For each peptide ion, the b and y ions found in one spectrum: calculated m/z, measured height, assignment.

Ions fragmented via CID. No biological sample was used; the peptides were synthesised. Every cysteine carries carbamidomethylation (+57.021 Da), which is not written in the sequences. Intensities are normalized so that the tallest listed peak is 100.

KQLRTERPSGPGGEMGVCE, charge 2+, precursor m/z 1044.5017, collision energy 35
- '407.16' '2' (y_3)
- '464.18' '1' (y_4)
- '526.35' '6' (b_4)
- '595.22' '2' (y_5)
- '625.85' '5' (b_11 2+)
- '627.39' '4' (b_5)
- '654.36' '2' (b_12 2+)
- '682.87' '7' (b_13 2+)
- '724.26' '2' (y_6)
- '747.39' '26' (b_14 2+)
- '756.44' '30' (b_6)
- '781.29' '2' (y_7)
- '812.91' '4' (b_15 2+)
- '838.31' '2' (y_8)
- '841.43' '6' (b_16 2+)
- '859.88' '8' (y_16 2+)
- '890.96' '6' (b_17 2+)
- '912.54' '13' (b_7)
- '916.42' '13' (y_17 2+)
- '935.36' '12' (y_9)
- '970.98' '31' (b_18 2+)
- '980.45' '100' (y_18 2+)
- '992.38' '9' (y_10)
- '1009.59' '14' (b_8)
- '1079.41' '4' (y_11)
- '1153.64' '4' (b_10)
- '1176.47' '16' (y_12)
- '1307.72' '2' (b_12)
- '1332.57' '31' (y_13)
- '1461.61' '2' (y_14)
- '1562.66' '8' (y_15)
- '1940.94' '1' (b_18)

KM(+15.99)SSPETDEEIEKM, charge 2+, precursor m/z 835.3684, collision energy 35
- '278.15' '17' (y_2)
- '389.18' '11' (b_7 2+)
- '407.20' '17' (y_3)
- '450.20' '17' (b_4)
- '520.28' '17' (y_4)
- '632.27' '6' (b_11 2+)
- '649.32' '17' (y_5)
- '676.30' '17' (b_6)
- '696.80' '11' (b_12 2+)
- '760.84' '28' (b_13 2+)
- '771.32' '56' (y_13 2+)
- '777.34' '11' (b_7)
- '778.37' '56' (y_6)
- '892.37' '44' (b_8)
- '893.39' '22' (y_7)
- '994.44' '28' (y_8)
- '1021.41' '22' (b_9)
- '1123.48' '6' (y_9)
- '1150.46' '39' (b_10)
- '1220.54' '100' (y_10)
- '1263.54' '72' (b_11)
- '1307.57' '17' (y_11)
- '1392.58' '94' (b_12)
- '1394.60' '44' (y_12)
- '1541.63' '28' (y_13)

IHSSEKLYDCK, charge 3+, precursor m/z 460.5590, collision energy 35
- '251.15' '42' (b_2)
- '277.63' '2' (b_5 2+)
- '307.14' '100' (y_2)
- '338.18' '4' (b_3)
- '341.68' '3' (b_6 2+)
- '349.66' '17' (y_5 2+)
- '398.22' '8' (b_7 2+)
- '413.71' '4' (y_6 2+)
- '422.17' '12' (y_3)
- '425.21' '2' (b_4)
- '479.75' '3' (b_8 2+)
- '521.75' '8' (y_8 2+)
- '537.27' '72' (b_9 2+)
- '554.26' '8' (b_5)
- '565.26' '84' (y_9 2+)
- '585.23' '31' (y_4)
- '617.28' '5' (b_10 2+)
- '633.79' '30' (y_10 2+)
- '682.35' '11' (b_6)
- '698.32' '13' (y_5)
- '826.41' '1' (y_6)

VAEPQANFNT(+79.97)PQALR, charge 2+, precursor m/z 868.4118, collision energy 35
- '288.20' '2' (y_2)
- '359.24' '2' (y_3)
- '487.30' '2' (y_4)
- '525.27' '1' (b_5)
- '584.35' '26' (y_5)
- '596.30' '4' (b_6)
- '606.28' '2' (y_10 2+)
- '670.31' '14' (y_11 2+)
- '710.35' '12' (b_7)
- '718.84' '100' (y_12 2+)
- '765.37' '8' (y_6)
- '783.36' '8' (y_13 2+)
- '818.88' '23' (y_14 2+)
- '857.42' '2' (b_8)
- '879.41' '4' (y_7)
- '971.46' '4' (b_9)
- '1026.48' '8' (y_8)
- '1140.52' '8' (y_9)
- '1211.56' '5' (y_10)
- '1377.58' '2' (b_12)
- '1436.67' '2' (y_12)
- '1561.70' '3' (b_14)

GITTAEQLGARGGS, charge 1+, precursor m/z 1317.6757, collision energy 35
- '447.23' '2' (y_5)
- '504.25' '7' (y_6)
- '573.29' '3' (b_6)
- '617.34' '11' (y_7)
- '701.35' '7' (b_7)
- '745.40' '68' (y_8)
- '814.43' '15' (b_8)
- '871.45' '5' (b_9)
- '874.44' '10' (y_9)
- '942.49' '6' (b_10)
- '945.47' '23' (y_10)
- '1046.52' '15' (y_11)
- '1098.59' '100' (b_11)
- '1147.57' '14' (y_12)
- '1155.61' '11' (b_12)
- '1212.63' '45' (b_13)
- '1260.65' '4' (y_13)